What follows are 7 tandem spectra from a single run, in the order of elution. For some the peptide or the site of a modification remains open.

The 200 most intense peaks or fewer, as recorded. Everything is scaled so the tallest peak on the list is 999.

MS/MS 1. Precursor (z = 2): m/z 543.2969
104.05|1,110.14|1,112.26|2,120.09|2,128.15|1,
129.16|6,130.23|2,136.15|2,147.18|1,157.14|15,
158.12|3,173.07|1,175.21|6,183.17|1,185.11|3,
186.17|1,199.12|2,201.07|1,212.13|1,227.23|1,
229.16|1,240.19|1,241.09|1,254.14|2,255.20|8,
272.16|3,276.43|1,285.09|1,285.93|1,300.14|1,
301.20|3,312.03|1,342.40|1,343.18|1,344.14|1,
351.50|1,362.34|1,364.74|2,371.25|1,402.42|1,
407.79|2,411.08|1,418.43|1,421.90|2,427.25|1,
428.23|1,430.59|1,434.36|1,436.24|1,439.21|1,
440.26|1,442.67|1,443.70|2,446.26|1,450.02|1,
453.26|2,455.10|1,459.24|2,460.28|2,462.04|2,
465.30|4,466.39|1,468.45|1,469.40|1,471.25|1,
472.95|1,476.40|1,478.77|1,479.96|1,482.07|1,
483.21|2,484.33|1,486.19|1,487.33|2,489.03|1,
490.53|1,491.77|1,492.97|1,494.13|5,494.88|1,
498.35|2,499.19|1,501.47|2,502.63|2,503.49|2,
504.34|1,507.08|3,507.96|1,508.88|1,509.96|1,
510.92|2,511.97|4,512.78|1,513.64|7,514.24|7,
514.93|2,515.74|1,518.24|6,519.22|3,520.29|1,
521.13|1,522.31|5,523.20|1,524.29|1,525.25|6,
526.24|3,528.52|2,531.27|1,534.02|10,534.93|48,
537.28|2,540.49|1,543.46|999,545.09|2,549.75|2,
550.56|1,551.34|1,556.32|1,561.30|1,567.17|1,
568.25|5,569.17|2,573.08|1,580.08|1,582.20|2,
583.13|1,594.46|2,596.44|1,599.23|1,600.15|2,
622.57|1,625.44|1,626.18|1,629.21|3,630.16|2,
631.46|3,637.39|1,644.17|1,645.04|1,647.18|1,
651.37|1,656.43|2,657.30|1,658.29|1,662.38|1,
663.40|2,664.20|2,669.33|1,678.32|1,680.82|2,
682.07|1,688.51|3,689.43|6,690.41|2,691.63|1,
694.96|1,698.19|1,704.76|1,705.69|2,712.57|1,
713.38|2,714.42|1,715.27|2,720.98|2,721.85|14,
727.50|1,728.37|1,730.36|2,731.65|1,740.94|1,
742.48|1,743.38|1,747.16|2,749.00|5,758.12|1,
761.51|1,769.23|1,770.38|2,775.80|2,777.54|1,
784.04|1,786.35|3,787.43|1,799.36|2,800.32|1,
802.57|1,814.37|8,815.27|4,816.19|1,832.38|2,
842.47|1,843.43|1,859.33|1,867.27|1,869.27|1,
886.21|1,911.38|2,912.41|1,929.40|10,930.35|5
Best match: RPANQ[Deamidated]FVPR, 95%
Peak assignments:
120.09 immonium F
129.16 a1
157.14 y1-H2O
175.21 y1
255.20 y2-NH3
272.16 y2
439.21 b4
465.30 y8 2+
518.24 y4
519.22 y4 iso1
534.02 precursor-H2O 2+
568.25 b5
569.17 b5 iso1
715.27 b6
814.37 b7
815.27 b7 iso1
832.38 y7
929.40 y8
930.35 y8 iso1

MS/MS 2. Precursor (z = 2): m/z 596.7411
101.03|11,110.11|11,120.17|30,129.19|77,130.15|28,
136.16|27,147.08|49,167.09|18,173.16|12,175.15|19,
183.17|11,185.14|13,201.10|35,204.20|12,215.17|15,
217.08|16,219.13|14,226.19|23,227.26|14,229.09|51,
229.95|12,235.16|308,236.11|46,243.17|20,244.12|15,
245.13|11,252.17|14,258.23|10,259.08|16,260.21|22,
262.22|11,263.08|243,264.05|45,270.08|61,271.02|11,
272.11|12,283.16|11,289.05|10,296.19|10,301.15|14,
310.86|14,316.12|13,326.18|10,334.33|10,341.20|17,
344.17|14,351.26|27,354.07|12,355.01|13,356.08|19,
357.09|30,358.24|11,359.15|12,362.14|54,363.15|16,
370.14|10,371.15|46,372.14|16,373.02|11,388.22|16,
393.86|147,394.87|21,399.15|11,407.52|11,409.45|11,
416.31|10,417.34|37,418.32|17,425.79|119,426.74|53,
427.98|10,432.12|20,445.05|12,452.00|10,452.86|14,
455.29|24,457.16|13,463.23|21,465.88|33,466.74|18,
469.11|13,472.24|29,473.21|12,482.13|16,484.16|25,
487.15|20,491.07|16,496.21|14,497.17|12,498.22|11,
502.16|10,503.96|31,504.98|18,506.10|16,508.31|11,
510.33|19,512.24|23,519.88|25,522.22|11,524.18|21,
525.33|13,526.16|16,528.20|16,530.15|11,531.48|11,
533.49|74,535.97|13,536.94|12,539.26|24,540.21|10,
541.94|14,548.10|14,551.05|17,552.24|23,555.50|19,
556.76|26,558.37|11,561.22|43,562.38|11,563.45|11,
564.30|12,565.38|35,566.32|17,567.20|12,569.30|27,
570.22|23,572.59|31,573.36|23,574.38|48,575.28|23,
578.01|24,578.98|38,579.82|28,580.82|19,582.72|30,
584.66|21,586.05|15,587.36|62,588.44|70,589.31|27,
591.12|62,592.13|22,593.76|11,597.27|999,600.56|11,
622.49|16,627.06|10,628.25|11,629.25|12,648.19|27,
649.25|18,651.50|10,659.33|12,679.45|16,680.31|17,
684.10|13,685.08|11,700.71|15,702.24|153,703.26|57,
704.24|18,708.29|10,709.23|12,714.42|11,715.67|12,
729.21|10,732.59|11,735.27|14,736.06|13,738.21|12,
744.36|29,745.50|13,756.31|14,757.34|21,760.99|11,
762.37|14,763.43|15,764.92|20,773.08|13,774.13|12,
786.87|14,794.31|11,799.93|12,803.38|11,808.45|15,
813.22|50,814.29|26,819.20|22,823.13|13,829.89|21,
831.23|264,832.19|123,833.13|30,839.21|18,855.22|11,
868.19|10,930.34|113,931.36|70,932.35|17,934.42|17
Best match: DFVEDDTTH[Carbamidomethyl]G, 75%
Peak assignments:
120.17 immonium F
235.16 a2
263.08 b2
270.08 y2
344.17 b3-H2O
362.14 b3
363.15 b3 iso1
371.15 y3
372.14 y3 iso1
463.23 a4
465.88 y8 2+
472.24 y4
587.36 y5
702.24 y6
831.23 y7
832.19 y7 iso1
930.34 y8
931.36 y8 iso1

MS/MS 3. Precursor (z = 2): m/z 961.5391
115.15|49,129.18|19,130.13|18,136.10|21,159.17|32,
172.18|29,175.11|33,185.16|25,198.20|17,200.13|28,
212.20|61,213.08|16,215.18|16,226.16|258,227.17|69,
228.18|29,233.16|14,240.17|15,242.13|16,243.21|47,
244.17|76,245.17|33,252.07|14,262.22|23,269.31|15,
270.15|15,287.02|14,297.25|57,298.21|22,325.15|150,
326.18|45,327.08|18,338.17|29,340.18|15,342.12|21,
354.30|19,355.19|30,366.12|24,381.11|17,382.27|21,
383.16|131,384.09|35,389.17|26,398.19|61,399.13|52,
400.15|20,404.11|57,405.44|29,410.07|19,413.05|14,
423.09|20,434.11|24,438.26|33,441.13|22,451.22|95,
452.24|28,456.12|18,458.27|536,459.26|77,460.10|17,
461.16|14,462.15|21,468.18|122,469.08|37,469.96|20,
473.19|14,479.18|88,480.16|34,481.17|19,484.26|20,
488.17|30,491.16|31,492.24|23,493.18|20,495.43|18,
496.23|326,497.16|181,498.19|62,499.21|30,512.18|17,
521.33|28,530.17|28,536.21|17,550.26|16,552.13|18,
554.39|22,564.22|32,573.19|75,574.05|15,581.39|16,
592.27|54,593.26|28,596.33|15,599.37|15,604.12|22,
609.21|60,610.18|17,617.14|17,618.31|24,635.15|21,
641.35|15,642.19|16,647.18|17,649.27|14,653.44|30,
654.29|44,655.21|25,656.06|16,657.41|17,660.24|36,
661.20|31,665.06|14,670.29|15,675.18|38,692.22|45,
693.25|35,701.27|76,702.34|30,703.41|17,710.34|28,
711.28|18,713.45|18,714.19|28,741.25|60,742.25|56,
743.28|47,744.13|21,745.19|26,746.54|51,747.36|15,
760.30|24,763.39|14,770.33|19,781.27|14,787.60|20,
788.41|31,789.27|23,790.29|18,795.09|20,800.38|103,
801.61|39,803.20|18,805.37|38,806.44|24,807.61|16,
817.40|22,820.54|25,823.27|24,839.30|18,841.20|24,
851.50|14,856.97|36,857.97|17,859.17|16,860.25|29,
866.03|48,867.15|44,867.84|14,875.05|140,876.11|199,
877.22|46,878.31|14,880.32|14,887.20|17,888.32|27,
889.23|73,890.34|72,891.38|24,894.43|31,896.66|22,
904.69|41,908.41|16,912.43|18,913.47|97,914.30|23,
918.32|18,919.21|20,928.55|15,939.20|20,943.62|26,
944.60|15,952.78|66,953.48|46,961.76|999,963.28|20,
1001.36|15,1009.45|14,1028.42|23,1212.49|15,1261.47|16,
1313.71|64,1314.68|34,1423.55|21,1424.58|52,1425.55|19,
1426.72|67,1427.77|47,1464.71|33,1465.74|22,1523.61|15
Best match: [Carbamidomethyl]-GGPNIITLADIVKDPVSR, 70%
Peak assignments:
115.15 b1
175.11 y1
366.12 b4-NH3
383.16 b4
384.09 b4 iso1
441.13 y4-NH3
458.27 y4
459.26 y4 iso1
468.18 a5
479.18 b5-NH3
480.16 b5-NH3 iso1
496.23 b5
573.19 y5
574.05 y5 iso1
592.27 b6-NH3
593.26 b6-NH3 iso1
609.21 b6
610.18 b6 iso1
692.22 b7-H2O
701.27 y6
702.34 y6 iso1
710.34 b7
800.38 y7
805.37 b8-H2O
876.11 y16 2+
894.43 b9
913.47 y8
914.30 y8 iso1
952.78 precursor-H2O 2+
953.48 precursor-NH3 2+
1009.45 b10
1313.71 y12
1314.68 y12 iso1
1426.72 y13
1427.77 y13 iso1
1464.71 b14
1465.74 b14 iso1

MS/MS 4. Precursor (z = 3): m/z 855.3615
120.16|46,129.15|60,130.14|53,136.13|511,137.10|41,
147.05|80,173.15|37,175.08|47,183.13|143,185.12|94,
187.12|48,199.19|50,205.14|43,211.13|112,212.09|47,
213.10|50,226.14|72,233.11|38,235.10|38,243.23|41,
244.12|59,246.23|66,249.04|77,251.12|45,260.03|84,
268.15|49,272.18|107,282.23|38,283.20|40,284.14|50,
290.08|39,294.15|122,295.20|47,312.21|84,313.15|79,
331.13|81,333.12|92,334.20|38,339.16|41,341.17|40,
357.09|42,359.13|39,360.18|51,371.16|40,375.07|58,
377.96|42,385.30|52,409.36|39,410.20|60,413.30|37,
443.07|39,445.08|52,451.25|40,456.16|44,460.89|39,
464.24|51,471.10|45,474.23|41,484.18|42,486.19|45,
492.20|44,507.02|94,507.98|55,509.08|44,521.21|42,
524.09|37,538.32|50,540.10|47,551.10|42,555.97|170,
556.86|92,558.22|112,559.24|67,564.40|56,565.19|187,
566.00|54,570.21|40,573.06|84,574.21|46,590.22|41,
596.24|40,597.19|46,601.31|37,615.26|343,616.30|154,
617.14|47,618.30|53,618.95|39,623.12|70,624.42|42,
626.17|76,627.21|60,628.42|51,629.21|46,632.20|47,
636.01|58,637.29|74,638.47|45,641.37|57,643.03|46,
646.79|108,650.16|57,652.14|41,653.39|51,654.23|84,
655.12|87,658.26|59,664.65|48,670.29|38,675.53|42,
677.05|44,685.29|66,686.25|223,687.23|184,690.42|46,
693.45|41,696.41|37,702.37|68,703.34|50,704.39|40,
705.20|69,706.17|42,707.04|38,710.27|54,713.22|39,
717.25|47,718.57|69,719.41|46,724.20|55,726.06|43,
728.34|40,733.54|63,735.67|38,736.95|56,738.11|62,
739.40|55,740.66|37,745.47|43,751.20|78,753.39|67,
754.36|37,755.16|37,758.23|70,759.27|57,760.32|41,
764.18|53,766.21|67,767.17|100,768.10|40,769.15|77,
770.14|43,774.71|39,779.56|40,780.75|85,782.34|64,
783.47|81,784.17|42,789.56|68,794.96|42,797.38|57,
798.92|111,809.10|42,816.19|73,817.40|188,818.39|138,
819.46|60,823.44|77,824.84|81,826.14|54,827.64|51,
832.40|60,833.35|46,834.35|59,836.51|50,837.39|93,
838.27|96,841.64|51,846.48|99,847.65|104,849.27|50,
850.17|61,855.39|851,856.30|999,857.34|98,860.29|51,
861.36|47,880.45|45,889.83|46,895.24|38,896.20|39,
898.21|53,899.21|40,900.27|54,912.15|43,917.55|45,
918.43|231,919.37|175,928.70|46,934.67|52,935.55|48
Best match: M[Oxidation]TEEFDEDSGDYPLTMAGPQWK as its M+1 isotope, 99%
Peak assignments:
136.13 immonium Y
147.05 y1
249.04 b2
333.12 y2
558.22 y4
615.26 y5
616.30 y5 iso1
654.23 b5
686.25 y6
769.15 b6
770.14 b6 iso1
817.40 y7
823.44 b14 2+
898.21 b7
918.43 y8

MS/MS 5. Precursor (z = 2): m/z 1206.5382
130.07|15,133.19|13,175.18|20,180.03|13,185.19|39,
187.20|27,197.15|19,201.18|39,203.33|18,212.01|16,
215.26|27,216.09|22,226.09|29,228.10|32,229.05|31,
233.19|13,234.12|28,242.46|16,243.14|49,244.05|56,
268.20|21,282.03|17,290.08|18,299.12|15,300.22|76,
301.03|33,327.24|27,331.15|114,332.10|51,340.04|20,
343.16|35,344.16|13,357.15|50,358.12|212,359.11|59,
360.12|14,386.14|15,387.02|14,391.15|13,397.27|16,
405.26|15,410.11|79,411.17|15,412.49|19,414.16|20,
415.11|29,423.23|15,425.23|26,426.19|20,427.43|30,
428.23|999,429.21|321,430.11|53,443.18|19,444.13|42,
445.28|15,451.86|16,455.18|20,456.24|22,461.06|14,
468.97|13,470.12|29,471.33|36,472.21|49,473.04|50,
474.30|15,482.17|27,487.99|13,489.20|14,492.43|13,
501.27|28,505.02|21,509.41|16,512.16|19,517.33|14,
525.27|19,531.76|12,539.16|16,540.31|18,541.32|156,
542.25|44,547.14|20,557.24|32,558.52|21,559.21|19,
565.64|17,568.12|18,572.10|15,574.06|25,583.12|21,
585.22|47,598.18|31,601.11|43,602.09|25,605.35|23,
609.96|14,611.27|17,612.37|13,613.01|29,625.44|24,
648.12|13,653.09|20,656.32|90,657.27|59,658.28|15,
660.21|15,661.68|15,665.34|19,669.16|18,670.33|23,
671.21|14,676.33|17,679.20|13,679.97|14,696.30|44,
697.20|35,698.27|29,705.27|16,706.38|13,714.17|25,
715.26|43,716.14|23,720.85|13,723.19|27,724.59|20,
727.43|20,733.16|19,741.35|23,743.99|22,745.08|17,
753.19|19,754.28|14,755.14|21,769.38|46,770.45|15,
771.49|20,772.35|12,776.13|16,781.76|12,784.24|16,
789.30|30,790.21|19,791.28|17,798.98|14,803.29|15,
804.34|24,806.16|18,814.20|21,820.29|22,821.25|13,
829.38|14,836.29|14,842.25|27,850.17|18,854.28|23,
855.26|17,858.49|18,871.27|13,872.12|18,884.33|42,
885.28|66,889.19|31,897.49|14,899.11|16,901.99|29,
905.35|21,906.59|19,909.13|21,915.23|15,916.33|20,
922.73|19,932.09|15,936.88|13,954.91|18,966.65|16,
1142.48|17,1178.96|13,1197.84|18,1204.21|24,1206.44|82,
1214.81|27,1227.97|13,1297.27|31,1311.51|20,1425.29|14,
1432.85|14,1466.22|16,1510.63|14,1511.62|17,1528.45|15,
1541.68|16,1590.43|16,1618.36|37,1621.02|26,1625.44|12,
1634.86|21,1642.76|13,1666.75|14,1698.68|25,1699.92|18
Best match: IEDLNEGMDFDTM[Oxidation]DIDLPPSK as its M+1 isotope, 65% / IEDLNEGM[Oxidation]DFDTMDIDLPPSK as its M+1 isotope, 35%
Same sequence; the site is what is uncertain.
Peak assignments under the best match:
234.12 y2
243.14 b2
331.15 y3
340.04 b3-H2O
358.12 b3
359.11 b3 iso1
410.11 y4-H2O
428.23 y4
429.21 y4 iso1
471.33 b4
541.32 y5
542.25 y5 iso1
557.24 a5
585.22 b5
656.32 y6
696.30 b6-H2O
769.38 y7
770.45 y7 iso1
885.28 b8-NH3

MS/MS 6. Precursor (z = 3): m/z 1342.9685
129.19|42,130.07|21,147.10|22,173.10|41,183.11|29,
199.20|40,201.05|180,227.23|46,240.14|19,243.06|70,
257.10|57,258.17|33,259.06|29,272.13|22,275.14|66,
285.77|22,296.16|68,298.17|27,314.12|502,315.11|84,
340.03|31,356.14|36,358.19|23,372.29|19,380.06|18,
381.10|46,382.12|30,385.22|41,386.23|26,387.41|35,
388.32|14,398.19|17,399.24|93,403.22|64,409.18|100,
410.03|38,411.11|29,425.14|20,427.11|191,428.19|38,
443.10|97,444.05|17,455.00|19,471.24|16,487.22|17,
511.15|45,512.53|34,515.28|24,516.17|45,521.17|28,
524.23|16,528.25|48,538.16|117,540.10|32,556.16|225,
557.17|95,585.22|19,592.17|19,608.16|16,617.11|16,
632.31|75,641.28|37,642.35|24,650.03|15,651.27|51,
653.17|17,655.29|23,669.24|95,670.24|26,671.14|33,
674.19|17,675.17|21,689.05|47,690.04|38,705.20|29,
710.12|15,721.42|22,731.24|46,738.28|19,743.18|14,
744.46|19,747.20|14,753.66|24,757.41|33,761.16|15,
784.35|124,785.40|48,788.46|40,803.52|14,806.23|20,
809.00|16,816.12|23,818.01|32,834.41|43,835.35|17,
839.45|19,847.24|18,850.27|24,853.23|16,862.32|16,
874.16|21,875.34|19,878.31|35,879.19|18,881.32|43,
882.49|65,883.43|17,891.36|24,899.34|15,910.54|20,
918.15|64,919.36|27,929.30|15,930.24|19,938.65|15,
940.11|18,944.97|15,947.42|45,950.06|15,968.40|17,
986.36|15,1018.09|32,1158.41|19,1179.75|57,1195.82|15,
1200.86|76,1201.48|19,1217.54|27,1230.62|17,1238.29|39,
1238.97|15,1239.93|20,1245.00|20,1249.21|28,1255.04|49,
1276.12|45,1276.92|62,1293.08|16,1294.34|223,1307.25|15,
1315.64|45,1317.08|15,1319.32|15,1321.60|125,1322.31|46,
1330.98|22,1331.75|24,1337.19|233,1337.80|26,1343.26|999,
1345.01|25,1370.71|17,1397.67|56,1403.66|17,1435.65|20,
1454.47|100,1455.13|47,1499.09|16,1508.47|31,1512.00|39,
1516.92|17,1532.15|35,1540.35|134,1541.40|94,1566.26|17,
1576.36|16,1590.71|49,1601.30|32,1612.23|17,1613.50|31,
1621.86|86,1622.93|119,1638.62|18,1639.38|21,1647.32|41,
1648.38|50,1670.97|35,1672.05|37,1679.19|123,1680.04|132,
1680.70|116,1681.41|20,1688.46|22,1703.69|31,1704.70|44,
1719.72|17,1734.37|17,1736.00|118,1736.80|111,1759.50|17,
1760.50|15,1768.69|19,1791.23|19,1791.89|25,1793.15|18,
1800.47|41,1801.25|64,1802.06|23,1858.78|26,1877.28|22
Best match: EALIEIDYGDLC[Carbamidomethyl]EDLKDAQAEEEIKQEM[Oxidation]NTLQQK as its M+1 isotope, 99%
Peak assignments:
147.10 y1
173.10 a2
201.05 b2
257.10 y2-H2O
275.14 y2
296.16 b3-H2O
314.12 b3
385.22 y3-H2O
403.22 y3
409.18 b4-H2O
410.03 b4-H2O iso1
427.11 b4
428.19 b4 iso1
516.17 y4
528.25 a5
538.16 b5-H2O
556.16 b5
557.17 b5 iso1
632.31 y10 2+
651.27 b6-H2O
669.24 b6
670.24 b6 iso1
689.05 y11 2+
731.24 y6
784.35 b7
785.40 b7 iso1
878.31 y7
879.19 y7 iso1
882.49 y14 2+
918.15 y15 2+
947.42 b8
986.36 b9-H2O
1200.86 y30 3+
1276.12 y32 3+
1294.34 b33 3+
1397.67 y23 2+
1454.47 y24 2+
1540.35 y26 2+
1621.86 y27 2+
1648.38 b28 2+
1679.19 y28 2+
1736.00 y29 2+
1800.47 y30 2+

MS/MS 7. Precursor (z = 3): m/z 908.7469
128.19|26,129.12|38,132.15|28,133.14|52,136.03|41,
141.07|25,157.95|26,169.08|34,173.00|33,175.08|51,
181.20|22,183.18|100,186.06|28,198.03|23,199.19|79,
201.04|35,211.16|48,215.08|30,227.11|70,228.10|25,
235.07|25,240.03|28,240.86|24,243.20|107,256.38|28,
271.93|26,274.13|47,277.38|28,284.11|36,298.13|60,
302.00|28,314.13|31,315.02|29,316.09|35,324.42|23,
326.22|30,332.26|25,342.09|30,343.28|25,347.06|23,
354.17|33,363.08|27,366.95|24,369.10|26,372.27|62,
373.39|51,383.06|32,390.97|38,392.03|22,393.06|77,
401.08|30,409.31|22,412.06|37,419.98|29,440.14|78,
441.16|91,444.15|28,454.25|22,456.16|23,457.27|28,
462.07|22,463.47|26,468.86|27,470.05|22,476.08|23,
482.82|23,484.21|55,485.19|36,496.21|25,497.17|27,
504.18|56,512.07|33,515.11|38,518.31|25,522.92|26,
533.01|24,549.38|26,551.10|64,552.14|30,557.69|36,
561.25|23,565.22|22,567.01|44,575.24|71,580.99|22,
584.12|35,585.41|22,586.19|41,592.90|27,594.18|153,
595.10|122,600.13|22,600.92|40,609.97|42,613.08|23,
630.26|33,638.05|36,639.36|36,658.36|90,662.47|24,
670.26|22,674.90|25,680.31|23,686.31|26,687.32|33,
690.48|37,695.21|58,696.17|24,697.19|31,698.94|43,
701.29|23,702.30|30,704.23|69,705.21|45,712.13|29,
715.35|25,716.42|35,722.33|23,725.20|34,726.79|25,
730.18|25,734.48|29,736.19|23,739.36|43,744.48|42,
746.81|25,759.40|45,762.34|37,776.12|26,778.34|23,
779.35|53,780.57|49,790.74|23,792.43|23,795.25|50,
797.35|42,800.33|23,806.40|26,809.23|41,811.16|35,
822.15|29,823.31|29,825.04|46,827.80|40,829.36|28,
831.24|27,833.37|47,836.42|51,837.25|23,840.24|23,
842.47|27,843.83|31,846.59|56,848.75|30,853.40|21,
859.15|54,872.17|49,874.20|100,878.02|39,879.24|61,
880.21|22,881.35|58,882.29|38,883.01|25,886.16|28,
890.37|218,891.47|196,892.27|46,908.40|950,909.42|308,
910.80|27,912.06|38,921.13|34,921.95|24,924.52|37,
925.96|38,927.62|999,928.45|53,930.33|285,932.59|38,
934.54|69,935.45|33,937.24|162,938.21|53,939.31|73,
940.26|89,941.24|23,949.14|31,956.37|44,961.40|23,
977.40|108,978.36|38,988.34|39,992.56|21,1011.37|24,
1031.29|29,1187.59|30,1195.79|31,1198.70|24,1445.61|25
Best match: DWEC[Carbamidomethyl]M[Oxidation]NSLLLEEPLSGEEALTDR as its M+1 isotope, 99%
Peak assignments:
175.08 y1
575.24 y5
594.18 y11 2+
833.37 y7
874.20 b14 2+
890.37 y8
927.62 y17-H2O 2+
937.24 b16-H2O 2+ or b16-NH3 2+
939.31 b7
977.40 y9
978.36 y9 iso1
1187.59 y11
1445.61 y13

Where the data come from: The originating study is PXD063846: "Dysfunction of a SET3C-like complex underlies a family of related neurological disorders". Species of origin: Mus musculus. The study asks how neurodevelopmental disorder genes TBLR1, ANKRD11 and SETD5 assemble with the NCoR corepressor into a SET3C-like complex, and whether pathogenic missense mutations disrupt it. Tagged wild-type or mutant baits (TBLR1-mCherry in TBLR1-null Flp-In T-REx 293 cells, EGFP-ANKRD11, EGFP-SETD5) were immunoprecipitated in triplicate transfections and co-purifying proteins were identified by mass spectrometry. Experimental condition: material: cells; treatment: bait: wild-type EGFP-ANKRD11. Enzyme: trypsin. Fragmentation type: HCD. Fragment m/z values are accurate only to about 0.5.